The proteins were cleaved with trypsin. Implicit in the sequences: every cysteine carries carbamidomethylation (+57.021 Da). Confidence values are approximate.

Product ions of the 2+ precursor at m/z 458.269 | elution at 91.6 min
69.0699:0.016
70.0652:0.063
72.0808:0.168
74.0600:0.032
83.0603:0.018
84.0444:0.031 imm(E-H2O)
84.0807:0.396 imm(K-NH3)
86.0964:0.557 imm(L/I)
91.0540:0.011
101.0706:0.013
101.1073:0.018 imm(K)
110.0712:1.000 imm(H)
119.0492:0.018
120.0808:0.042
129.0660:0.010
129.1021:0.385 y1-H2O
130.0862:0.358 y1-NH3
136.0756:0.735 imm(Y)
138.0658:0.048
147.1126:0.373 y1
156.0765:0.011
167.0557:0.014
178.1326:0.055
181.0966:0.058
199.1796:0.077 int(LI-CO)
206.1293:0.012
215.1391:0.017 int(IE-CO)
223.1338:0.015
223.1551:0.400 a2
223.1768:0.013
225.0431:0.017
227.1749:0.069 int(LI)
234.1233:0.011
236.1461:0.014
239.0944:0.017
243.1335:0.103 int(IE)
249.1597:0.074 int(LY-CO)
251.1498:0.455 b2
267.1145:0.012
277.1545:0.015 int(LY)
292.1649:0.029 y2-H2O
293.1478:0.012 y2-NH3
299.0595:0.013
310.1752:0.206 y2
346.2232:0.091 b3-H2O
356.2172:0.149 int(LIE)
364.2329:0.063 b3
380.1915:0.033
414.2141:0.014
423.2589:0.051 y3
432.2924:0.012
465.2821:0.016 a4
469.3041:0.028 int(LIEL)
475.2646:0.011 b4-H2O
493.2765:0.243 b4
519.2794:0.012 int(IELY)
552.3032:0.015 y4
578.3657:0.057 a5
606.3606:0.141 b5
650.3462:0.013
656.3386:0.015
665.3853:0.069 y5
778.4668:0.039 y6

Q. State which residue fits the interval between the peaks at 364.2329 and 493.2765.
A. A difference of 129.0436 is observed; it matches glutamate (E), residue mass 129.0426.

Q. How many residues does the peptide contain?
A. The peptide is 7 residues long.

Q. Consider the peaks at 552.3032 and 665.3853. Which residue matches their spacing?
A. Gap of 113.0821 observed, consistent with residue mass 113.0841 for leucine or isoleucine (L/I).

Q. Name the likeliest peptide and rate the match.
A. HLIELYK 99%

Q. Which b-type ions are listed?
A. b2, b3, b4 and b5.

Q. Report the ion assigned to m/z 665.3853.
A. mz=665.3853; ion=y5; description=the last 5 residues (IELYK), charge 1+

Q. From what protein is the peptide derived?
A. Glucose-6-phosphate isomerase (pgi, O25781, Helicobacter pylori), residues 535 to 541.